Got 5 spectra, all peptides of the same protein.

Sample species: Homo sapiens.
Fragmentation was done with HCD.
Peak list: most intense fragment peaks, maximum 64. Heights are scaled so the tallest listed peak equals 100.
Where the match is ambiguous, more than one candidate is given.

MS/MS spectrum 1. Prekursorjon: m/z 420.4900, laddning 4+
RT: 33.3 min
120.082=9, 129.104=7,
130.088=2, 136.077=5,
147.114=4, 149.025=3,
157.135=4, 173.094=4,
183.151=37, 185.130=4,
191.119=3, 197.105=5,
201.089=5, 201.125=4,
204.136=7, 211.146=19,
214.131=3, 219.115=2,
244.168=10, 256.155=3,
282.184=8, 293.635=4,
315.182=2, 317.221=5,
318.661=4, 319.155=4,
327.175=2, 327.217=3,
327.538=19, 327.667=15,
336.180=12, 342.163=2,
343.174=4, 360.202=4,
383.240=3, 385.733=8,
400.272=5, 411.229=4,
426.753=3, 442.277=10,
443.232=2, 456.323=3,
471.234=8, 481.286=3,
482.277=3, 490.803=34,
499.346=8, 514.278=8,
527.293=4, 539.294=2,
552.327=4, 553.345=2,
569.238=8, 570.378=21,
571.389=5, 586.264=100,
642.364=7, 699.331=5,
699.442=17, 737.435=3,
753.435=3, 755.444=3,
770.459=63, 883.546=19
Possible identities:
- GREQDLPLAEAVRPK, almost certain, 99%
Matched peaks:
b5	586.264
y7	770.459
int LP-CO	183.151
y9^2	490.803
y5	570.378
int LP	211.146
y9^3	327.538
y8	883.546
y8^2	442.277
y2	244.168
b5-NH3	569.238
int PLA	282.184
b4	471.234
y4	499.346
y7^2	385.733
y1-H2O	129.104
int AE	201.089
y3	400.272
b2-NH3	197.105
int LA	185.130
y1	147.114
int PLAE	411.229
b3	343.174
int AE-CO	173.094
int LA-CO	157.135
b5^2	293.635
b2	214.131
y7-NH3	753.435
int AVR	327.217
y3-NH3	383.240
y5-NH3	553.345
y1-NH3	130.088
a3	315.182

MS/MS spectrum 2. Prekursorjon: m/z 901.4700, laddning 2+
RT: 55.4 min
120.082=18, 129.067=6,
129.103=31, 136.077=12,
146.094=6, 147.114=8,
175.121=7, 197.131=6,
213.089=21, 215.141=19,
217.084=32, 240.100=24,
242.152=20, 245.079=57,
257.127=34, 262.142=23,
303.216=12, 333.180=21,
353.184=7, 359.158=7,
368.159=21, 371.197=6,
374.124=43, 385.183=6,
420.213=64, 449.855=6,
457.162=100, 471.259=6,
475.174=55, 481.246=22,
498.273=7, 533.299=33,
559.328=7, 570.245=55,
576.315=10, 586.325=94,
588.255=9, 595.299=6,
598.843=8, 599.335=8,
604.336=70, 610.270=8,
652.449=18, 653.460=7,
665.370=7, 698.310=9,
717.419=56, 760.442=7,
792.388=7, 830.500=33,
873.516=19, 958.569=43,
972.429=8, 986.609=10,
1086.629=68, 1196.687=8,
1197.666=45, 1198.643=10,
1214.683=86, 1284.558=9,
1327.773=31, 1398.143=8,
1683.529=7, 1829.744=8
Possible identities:
- DEETIQQQILALSADK, almost certain, 99%
Matched peaks:
b4-H2O	457.162
y6-H2O	586.325
y11	1214.683
y6	604.336
y10	1086.629
y4	420.213
b2	245.079
y7	717.419
b4	475.174
b5-H2O	570.245
y11-NH3	1197.666
b3	374.124
y9	958.569
int QQ	257.127
y8	830.500
y5	533.299
a2	217.084
y12	1327.773
y1-H2O	129.103
y2	262.142
y3	333.180
int IQ	242.152
int TI	215.141
b6-H2O	698.310
b5	588.255
y11-NH3^2	599.335
y11-H2O	1196.687
y11-H2O^2	598.843
y1	147.114
b8	972.429
int IQQQ	498.273
int TI-H2O	197.131
int TIQQ	471.259

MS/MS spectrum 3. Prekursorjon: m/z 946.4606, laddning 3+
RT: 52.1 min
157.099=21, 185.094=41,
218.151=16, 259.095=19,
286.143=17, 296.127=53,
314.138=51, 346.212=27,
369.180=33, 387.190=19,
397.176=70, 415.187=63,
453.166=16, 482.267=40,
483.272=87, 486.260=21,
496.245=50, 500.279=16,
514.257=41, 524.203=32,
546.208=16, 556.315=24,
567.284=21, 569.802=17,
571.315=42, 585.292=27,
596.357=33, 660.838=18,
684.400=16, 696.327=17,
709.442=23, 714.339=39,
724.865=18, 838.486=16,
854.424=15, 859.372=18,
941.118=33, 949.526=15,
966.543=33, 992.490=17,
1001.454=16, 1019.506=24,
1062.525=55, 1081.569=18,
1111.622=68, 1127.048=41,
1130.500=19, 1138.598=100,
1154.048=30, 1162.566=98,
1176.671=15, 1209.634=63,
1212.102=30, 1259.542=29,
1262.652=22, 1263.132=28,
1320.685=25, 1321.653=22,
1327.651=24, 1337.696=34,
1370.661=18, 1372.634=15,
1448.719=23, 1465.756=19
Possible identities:
- PSETVAESAEEELQQAGDQELLHQAK, almost certain, 99%
Matched peaks:
y10	1138.598
y21^2	1162.566
y4	483.272
b4-H2O	397.176
y11	1209.634
b4	415.187
y19^2	1062.525
b3-H2O	296.127
b3	314.138
b5-H2O	496.245
b5	514.257
y20^2	1127.048
b2	185.094
b7	714.339
y12	1337.696
y8	966.543
y5	596.357
y21-NH3^2	1154.048
y22^2	1212.102
b12	1259.542
b6	585.292
y3	346.212
y6	709.442
y13-NH3	1448.719
a2	157.099
b6-H2O	567.284
a5	486.260
a4	387.190
b11	1130.500
int EE	259.095
y13	1465.756
y13-NH3^2	724.865
y25^2	1370.661
y12-NH3^2	660.838
y9	1081.569
y10^2	569.802
a3	286.143
b7-H2O	696.327
y2	218.151
b10	1001.454
y7	838.486
b13	1372.634
y8-NH3	949.526

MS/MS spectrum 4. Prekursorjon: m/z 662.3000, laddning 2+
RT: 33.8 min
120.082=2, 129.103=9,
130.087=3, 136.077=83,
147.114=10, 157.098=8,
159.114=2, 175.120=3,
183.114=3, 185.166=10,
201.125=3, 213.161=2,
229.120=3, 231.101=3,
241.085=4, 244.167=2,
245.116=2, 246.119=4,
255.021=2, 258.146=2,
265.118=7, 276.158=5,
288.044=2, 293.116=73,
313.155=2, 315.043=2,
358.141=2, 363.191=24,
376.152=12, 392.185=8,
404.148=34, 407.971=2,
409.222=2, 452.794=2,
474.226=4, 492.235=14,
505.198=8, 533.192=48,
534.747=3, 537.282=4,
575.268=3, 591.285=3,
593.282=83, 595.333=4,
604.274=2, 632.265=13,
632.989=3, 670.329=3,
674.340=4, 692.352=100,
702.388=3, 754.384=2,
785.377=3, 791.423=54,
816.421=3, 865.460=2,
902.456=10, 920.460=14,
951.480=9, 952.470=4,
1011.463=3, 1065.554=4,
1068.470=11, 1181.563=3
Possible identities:
- (pyro)-QEYEVVTESEK, highly likely, 90%
Matched peaks:
y6	692.352
Imm-Y	136.077
y5	593.282
int EY	293.116
y7	791.423
b4	533.192
b3	404.148
y3	363.191
y8	920.460
y4	492.235
b5	632.265
a3	376.152
y1	147.114
y8-H2O	902.456
y1-H2O	129.103
a4	505.198
int YEV	392.185
int EY-CO	265.118
y2	276.158
y6-H2O	674.340
b2	241.085
y4-H2O	474.226
int TE	231.101
int VT-H2O	183.114
int EV	229.120
int VT	201.125
y5-H2O	575.268
y1-NH3	130.087
y2-H2O	258.146

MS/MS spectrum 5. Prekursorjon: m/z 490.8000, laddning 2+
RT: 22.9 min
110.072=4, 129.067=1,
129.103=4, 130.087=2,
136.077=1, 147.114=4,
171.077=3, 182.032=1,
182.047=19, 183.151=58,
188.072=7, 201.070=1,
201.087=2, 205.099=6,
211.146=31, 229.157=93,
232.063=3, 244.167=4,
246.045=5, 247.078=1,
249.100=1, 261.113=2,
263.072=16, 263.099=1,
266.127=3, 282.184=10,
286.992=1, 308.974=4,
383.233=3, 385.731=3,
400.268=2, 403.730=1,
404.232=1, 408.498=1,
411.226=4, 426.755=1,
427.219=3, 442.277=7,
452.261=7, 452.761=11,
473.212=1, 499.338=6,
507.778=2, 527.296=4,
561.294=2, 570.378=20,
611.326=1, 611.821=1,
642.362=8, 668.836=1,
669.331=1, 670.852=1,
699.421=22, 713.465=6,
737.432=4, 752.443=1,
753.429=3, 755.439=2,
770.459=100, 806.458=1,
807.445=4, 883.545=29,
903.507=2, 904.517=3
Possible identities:
- PLAEAVRPK, almost certain, 99%
Matched peaks:
y7	770.459
a2	183.151
b2	211.146
y8	883.545
y6	699.421
y5	570.378
b3	282.184
y8^2	442.277
y4	499.338
y1-H2O	129.103
b7	737.432
y1	147.114
b4	411.226
y2	244.167
a4	383.233
y7-NH3	753.429
y7^2	385.731
y1-NH3	130.087
int AE	201.087
y3	400.268
y7-H2O	752.443

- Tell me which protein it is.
  Synapse-associated protein 1 (SYAP1, Q96A49).

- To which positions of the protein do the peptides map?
  PSETVAESAEEELQQAGDQELLHQAK (30-55), DEETIQQQILALSADK (132-147), GREQDLPLAEAVRPK (233-247), PLAEAVRPK (239-247), QEYEVVTESEK (325-335).

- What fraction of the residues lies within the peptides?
  Coverage = 68/352 residues = 19%.